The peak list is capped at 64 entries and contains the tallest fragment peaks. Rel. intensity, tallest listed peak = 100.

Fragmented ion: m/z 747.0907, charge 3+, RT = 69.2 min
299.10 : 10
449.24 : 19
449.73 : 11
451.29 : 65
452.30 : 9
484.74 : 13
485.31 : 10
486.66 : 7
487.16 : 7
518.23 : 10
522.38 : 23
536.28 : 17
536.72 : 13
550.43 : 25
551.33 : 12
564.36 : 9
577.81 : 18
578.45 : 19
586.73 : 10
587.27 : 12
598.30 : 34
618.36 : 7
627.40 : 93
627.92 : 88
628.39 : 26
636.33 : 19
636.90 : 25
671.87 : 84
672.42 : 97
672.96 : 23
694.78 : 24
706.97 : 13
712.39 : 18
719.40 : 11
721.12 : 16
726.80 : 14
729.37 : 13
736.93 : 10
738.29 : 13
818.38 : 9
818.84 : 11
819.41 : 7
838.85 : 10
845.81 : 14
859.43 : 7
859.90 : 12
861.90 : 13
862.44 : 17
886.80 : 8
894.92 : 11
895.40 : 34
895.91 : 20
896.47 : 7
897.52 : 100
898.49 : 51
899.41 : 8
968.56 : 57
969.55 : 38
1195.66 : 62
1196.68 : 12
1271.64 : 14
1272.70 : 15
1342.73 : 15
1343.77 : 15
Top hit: (tmtpro)-TAGPNGGLVTVAPDYAK(tmtpro)
Confidence in the match: fairly confident, 90%
Not ruled out: n/a
Molecular formula: C88[13C]14H165N21[15N]4O30
Calculated monoisotopic mass: 2238.2505 Da
Precursor error: -0.1 ppm
Intensity explained: 48%
Bond coverage: 9 of 16
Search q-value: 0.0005
Species: Streptomyces formicae
Observed mass: 2238.250 Da
Stretches of unproven order: T1-G6, P13-Y15
Assigned peaks: y5 897.52 | b11-H2O^2 627.40 | b12^2 671.87 | y1 451.29 | y6 968.56 | y5 13C 898.49 | y6 13C 969.55 | b16^2 895.40 | y2 522.38 | a2 or y5^2 449.24 | b11^2 636.33 | b10-H2O^2 577.81 | b9^2 536.28 | b12 13C 1343.77 | b12 1342.73 | b11 1271.64 | y6^2 484.74 | b10^2 587.27 | y11^2 719.40 | y1 13C 452.30 | b8^2 487.16 | b7 859.43

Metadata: Species of origin: Streptomyces formicae. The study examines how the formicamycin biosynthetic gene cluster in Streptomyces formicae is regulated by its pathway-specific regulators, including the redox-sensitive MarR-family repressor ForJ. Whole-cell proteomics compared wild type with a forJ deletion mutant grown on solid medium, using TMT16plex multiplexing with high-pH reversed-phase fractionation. The sample: material: whole-cell biomass; medium: SFM agar; time: 5 days growth. Proteins were subjected to digestion with trypsin. Instrument: Orbitrap Eclipse (fragmentation by CID). Fragment m/z values are accurate only to about 0.5.